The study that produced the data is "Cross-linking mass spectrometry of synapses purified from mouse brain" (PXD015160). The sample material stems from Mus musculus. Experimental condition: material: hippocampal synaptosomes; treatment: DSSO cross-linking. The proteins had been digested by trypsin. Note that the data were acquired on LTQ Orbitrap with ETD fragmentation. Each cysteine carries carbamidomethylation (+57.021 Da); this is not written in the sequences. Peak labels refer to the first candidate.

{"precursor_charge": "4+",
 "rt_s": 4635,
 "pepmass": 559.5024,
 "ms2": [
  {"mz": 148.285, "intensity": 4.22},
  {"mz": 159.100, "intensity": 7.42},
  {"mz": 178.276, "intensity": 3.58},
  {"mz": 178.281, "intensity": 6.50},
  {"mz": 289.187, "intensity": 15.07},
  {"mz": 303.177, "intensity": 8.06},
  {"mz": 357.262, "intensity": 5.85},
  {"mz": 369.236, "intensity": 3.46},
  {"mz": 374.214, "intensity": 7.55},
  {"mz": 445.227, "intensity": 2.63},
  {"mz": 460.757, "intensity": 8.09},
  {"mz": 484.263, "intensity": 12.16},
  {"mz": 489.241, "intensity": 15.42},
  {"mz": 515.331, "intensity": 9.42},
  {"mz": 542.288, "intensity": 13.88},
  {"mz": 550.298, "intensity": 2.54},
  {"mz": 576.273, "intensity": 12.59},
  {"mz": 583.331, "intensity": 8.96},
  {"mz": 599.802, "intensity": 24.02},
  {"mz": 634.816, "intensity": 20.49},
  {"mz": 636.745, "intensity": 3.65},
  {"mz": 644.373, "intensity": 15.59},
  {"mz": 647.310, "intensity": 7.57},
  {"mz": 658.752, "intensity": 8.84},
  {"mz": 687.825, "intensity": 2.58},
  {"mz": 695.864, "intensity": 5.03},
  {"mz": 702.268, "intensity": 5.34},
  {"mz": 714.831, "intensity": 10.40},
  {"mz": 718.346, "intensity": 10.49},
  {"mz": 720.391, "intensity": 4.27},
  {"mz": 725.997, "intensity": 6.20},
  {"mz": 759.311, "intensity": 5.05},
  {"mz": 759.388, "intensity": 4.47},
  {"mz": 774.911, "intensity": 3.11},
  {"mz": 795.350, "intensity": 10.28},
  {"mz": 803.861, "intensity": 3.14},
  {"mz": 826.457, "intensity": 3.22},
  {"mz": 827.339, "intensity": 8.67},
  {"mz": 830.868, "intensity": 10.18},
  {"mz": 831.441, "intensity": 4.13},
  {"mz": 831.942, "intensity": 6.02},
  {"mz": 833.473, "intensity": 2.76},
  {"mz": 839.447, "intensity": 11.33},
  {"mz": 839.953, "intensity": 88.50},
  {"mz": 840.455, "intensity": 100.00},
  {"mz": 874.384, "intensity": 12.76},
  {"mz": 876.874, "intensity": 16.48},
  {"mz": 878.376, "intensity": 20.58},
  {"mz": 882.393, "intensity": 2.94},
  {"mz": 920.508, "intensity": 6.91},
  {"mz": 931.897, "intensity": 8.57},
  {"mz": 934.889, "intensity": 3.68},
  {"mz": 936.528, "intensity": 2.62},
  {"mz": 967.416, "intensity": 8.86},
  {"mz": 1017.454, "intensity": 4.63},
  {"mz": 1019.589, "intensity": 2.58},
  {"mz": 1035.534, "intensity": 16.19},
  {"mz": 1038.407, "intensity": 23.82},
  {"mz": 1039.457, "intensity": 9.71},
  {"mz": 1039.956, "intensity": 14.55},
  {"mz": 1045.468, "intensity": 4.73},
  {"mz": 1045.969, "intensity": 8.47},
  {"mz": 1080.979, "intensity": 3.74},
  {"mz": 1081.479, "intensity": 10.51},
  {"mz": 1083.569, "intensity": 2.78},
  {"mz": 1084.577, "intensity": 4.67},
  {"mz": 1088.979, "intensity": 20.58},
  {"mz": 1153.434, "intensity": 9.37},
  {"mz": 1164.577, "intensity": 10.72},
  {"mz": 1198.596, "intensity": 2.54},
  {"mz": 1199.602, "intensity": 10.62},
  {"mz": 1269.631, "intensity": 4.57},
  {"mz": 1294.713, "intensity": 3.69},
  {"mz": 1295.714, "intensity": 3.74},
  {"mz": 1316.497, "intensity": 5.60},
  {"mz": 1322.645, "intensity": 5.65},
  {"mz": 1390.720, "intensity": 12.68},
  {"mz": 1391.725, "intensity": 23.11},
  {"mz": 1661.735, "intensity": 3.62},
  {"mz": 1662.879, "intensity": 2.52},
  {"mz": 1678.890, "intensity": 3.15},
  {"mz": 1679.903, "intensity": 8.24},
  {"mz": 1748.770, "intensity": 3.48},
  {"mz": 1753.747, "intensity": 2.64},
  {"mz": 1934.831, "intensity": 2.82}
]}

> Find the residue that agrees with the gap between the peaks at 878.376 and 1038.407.
The residue mass of cysteine (C) with carbamidomethylation is 160.031, which matches the gap of 160.031.

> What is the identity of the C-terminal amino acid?
R (arginine).

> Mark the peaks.
936.528,y8
159.100,z1
369.236,z3
484.263,z4
583.331,z5
720.391,z6
833.473,z7
920.508,z8
460.757,z8^2
1083.569,z9
542.288,z9^2
1198.596,z10
599.802,z10^2
795.350,z13^2
830.868,z14^2
874.384,z15^2
931.897,z16^2
967.416,z17^2
1045.468,z18^2
303.177,c2
374.214,c3
489.241,c4
576.273,c5
647.310,c6
718.346,c7
878.376,c8
1038.407,c9
1153.434,c10
1316.497,c11
658.752,c11^2
702.268,c12^2
827.339,c14^2
876.874,c15^2
1039.457,c18^2
1084.577,z9+1
1199.602,z10+1
1661.735,z14+1
1748.770,z15+1
1934.831,z17+1
1039.956,c18^2 iso1
1045.969,z18^2 iso1

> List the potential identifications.
ERADSAACCDYSLHVDIPR, near certain, 99%

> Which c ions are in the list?
c2, c3, c4, c5, c6, c7, c8, c9, c10, c11, c12, c14, c15 and c18.

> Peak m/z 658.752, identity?
The signal at m/z 658.752 is annotated c11^2: the first 11 residues (ERADSAACCDY), charge 2+.

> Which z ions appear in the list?
z1, z3, z4, z5, z6, z7, z8, z9, z10, z13, z14, z15, z16, z17 and z18.

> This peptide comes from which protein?
Dihydropyrimidinase-related protein 4 (Dpysl4, O35098), residues 125 to 143.